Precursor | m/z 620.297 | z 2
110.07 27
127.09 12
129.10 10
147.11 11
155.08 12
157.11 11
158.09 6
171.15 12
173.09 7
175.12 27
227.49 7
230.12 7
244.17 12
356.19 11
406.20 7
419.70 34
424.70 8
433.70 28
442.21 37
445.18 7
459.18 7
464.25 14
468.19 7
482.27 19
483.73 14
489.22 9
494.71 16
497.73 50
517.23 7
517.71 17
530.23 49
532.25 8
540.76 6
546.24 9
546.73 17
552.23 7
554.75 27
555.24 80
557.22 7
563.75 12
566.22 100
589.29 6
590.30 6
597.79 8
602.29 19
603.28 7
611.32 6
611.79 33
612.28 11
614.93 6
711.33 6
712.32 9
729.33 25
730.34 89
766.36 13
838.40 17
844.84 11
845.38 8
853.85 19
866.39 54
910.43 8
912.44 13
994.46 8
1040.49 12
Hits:
1) RPIDC[Carbamidomethyl]SHQNL, probability 98%
Modified residues: carbamidomethylation on C5 | Formula: C50H82N18O17S | Explained intensity: 28% | Backbone bonds with an ion: 5 of 9 | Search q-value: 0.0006 | Source protein: Alpha-2-macroglobulin like 1 (A2ML1, F1MB32) | Residues: 691-700 | Organism: Bos taurus | Peptide ends: one end was not made by the enzyme | Order not shown by the fragments: R1-D4, C5-S6
Annotation: immonium H at 110.07 | y3-H2O at 356.19 | b7-H2O++ at 424.70 | b7++ at 433.70 | b4 at 482.27 | b8-NH3++ at 489.22 | b8++ at 497.73 | b9-NH3++ at 546.24 | b9++ at 554.75 | precursor-NH3++ at 611.79 | b6-H2O at 711.33 | b6 at 729.33 | a7 at 838.40 | b7 at 866.39

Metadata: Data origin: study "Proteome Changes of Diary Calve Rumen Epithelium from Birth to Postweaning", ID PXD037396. The biological source of the sample is Bos taurus. Recorded for this sample: strain: Holstein; material: rumen epithelium. Enzyme used for proteolysis: trypsin. Tandem mass spectra were obtained on Q Exactive HF by means of HCD fragmentation.